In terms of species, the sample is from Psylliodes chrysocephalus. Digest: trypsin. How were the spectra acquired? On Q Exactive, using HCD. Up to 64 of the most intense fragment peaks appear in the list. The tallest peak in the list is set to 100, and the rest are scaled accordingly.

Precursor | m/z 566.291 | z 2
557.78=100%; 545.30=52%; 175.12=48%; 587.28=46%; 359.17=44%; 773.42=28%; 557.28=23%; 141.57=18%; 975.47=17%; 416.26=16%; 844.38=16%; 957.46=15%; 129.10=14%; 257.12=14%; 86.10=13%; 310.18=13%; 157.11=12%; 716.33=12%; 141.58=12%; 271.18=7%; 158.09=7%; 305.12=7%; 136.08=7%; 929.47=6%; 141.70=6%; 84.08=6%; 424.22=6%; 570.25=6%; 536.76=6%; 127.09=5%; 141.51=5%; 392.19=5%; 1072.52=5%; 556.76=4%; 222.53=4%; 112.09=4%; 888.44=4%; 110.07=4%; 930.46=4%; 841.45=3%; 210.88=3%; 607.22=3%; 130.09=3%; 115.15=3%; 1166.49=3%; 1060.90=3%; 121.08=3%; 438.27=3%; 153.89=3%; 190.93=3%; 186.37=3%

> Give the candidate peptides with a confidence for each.
* RSDLDEQLR - 0.99

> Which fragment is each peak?
86.10 -> Imm-L/I; 112.09 -> Imm-R-NH3; 157.11 -> y1-H2O; 158.09 -> y1-NH3; 175.12 -> y1; 271.18 -> y2-NH3; 359.17 -> b3; 416.26 -> y3; 545.30 -> y4; 557.28 -> prec-H2O²⁺; 557.78 -> prec-NH3²⁺; 570.25 -> b5-NH3; 587.28 -> b5; 716.33 -> b6; 773.42 -> y6; 844.38 -> b7; 888.44 -> y7; 929.47 -> a8; 957.46 -> b8; 975.47 -> y8

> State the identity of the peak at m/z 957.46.
The ion at m/z 957.46 is b8, corresponding to the first 8 residues (RSDLDEQL), charge 1+.